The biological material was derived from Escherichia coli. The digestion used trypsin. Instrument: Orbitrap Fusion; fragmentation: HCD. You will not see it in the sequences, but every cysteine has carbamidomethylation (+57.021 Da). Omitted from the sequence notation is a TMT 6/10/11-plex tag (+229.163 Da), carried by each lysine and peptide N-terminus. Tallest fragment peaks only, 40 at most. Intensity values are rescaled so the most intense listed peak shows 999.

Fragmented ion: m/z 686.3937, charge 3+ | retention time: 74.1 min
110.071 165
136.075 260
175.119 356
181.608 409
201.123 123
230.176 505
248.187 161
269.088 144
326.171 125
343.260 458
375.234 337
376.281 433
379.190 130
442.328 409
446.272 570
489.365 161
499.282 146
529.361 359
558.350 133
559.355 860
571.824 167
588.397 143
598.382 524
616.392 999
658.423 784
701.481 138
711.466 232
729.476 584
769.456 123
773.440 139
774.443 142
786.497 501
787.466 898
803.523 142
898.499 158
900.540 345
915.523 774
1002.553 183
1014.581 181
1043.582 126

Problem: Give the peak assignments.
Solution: 175.119 y1, 375.234 y3, 446.272 y4, 559.355 y5, 658.423 y6, 787.466 y7, 915.523 y8, 1043.582 y9, 343.260 b1, 442.328 b2, 529.361 b3, 616.392 b4, 729.476 b5, 786.497 b6, 900.540 b7, 1014.581 b8, 769.456 y7-H2O, 898.499 y8-NH3, 598.382 b4-H2O, 711.466 b5-H2O, 701.481 a5, 201.123 internal SI

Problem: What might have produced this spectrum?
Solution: IVSSIGNNQQEVLASLR
Confidence: 99%
Next best: none

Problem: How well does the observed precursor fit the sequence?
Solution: The m/z calculates to 686.3899, so the error is +5.5 ppm.